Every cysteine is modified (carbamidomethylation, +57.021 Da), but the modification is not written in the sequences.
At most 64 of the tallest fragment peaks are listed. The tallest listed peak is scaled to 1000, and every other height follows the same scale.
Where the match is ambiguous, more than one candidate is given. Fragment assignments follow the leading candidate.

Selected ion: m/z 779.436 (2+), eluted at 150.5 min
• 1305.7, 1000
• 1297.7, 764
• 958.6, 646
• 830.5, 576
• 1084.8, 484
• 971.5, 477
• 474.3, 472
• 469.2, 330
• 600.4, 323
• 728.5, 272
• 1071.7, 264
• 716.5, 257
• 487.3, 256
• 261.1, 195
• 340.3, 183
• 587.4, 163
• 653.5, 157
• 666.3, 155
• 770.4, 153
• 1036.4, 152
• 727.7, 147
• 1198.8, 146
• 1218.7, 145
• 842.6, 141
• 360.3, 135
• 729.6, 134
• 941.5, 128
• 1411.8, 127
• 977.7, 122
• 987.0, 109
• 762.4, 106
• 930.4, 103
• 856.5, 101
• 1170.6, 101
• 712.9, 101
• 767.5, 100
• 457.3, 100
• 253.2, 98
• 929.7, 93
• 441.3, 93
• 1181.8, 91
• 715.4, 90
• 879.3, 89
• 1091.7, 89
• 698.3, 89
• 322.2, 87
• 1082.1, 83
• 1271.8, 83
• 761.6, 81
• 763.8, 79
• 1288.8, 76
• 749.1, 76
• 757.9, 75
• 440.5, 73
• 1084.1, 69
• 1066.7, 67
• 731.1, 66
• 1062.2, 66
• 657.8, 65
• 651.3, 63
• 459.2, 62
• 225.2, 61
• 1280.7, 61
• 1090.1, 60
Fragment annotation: [(261.1, "y_2"), (360.3, "y_3"), (474.3, "y_4"), (587.4, "y_5"), (716.5, "y_6"), (830.5, "y_7"), (958.6, "y_8"), (1071.7, "y_9"), (1218.7, "y_10"), (1305.7, "y_11"), (653.5, "y_11^2"), (253.2, "b_2"), (340.3, "b_3"), (487.3, "b_4"), (600.4, "b_5"), (728.5, "b_6"), (842.6, "b_7"), (971.5, "b_8"), (1084.8, "b_9"), (1198.8, "b_10"), (1297.7, "b_11"), (1411.8, "b_12"), (457.3, "y_4-17"), (941.5, "y_8-17"), (1288.8, "y_11-17"), (322.2, "b_3-18"), (469.2, "b_4-18"), (1066.7, "b_9-18"), (1280.7, "b_11-17"), (225.2, "a_2"), (459.2, "a_4"), (770.4, "parent-18^2"), (729.6, "b_6 isotope")]
ID: (+26)-LISFLQNELNVNK
P(correct): 90%
PTMs: an acetaldehyde adduct on the N-terminus
Source protein: Isocitrate dehydrogenase [NADP] (icd, P39126)
Protein positions: 166-178
Observed mass: 1556.857 Da
Order not fixed by the main ion series: L1-I2

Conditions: Sampled organism(s): Bacillus subtilis subsp. subtilis str. 168. Conditions of this sample: strain: 168 trp+; material: cells; extract: trypsin digest; method: LTQ Orbitrap Elite, CID. The peptides come from proteins digested with trypsin. Fragmented by CID. MS2 resolution: low (0.5 m/z tolerance).